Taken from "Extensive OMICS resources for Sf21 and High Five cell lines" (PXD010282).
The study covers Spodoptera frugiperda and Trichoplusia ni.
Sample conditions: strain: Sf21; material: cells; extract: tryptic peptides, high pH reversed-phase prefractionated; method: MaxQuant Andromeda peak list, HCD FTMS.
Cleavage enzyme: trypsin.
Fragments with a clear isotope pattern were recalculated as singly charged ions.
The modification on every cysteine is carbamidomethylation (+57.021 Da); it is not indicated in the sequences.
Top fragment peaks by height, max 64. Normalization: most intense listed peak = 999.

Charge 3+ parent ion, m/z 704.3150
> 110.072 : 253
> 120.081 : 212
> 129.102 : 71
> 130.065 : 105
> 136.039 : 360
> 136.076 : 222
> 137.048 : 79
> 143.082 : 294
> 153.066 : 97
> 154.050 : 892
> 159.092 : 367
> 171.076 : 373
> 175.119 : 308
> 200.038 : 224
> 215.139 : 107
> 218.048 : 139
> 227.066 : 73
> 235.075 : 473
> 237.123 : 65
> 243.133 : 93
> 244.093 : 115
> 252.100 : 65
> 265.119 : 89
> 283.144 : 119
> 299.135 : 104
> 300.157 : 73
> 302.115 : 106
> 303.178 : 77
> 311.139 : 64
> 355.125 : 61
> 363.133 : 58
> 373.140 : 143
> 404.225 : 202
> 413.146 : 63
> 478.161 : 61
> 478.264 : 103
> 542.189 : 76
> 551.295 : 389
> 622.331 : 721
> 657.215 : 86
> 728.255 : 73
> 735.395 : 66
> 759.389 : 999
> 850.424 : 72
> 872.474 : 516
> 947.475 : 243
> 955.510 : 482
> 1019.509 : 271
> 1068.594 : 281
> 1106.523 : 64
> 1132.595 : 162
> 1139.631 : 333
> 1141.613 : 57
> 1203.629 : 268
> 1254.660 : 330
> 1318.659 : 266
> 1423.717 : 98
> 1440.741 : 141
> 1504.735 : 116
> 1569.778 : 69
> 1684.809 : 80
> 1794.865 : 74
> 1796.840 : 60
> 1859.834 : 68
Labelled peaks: 110.072 imm. H, 120.081 imm. F, 159.092 imm. W, 171.076 b2-64, 175.119 y1, 235.075 b2, 244.093 int QD, 299.135 b3-64, 300.157 int DAL, 302.115 int WD, 303.178 y2, 355.125 int QDE-18, 363.133 b3, 373.140 int QDE, 404.225 y3, 478.161 b4, 551.295 y4, 622.331 y5, 759.389 y6, 872.474 y7, 955.510 y8-64, 1019.509 y8, 1068.594 y9-64, 1132.595 y9, 1139.631 y10-64, 1203.629 y10, 1254.660 y11-64, 1318.659 y11, 1440.741 y12-64, 1504.735 y12, 1569.778 y13-64, 1684.809 y14-64, 1859.834 y15-17
Plausible peptides:
1. SM(+15.99)QDEWDALM(+15.99)LHAFTQR (very strong, 99%)
Share of listed intensity explained: 66%; Bonds covered: 15 of 16; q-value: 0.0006; Order taken from the database: S1-M2